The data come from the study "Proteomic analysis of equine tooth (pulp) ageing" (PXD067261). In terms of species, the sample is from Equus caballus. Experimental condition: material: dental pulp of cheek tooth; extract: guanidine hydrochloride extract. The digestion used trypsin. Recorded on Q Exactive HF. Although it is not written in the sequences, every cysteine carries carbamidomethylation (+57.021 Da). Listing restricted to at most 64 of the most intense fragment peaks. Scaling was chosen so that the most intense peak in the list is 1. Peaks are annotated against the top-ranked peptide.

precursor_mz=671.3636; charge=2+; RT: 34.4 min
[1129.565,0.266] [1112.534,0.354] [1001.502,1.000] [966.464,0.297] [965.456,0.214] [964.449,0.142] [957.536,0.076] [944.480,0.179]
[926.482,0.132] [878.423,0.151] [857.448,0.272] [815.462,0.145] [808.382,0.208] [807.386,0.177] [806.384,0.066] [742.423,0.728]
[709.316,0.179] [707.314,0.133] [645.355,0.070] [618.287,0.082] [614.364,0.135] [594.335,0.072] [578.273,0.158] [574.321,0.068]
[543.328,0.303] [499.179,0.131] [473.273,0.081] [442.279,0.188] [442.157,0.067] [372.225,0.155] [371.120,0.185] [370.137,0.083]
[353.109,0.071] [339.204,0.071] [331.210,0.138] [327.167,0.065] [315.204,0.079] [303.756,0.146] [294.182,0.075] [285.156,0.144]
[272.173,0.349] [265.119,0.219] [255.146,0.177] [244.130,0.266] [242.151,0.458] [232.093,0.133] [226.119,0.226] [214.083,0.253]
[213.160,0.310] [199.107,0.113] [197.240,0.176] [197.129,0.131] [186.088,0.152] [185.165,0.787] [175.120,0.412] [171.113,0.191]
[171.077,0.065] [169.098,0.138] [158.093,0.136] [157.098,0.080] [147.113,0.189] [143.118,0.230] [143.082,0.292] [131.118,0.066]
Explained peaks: 143.118: internal-GL-CO; 158.093: y1-NH3; 171.113: internal-GL; 175.120: y1; 185.165: a2; 186.088: internal-QG; 213.160: b2; 242.151: internal-LQ; 255.146: y2-NH3; 272.173: y2; 442.279: y4; 543.328: y5; 614.364: y6; 742.423: y8; 857.448: y9; 944.480: y10; 1001.502: y11; 1112.534: y12-NH3; 1129.565: y12
Suggested sequence: VLQGSDAGATGLPR
Estimated probability: 0.99
Modified residues: none | Formula: C56H96N18O20 | Explained intensity: 52% | Taxon: Equus caballus | Measured neutral mass: 1340.713 Da
Probably co-isolated: AATMSAVEAATCR/2 at m/z 669.81, with 143.082: b2; 244.130: b3; 578.273: y5; 707.314: y6; 806.384: y7; 964.449: y9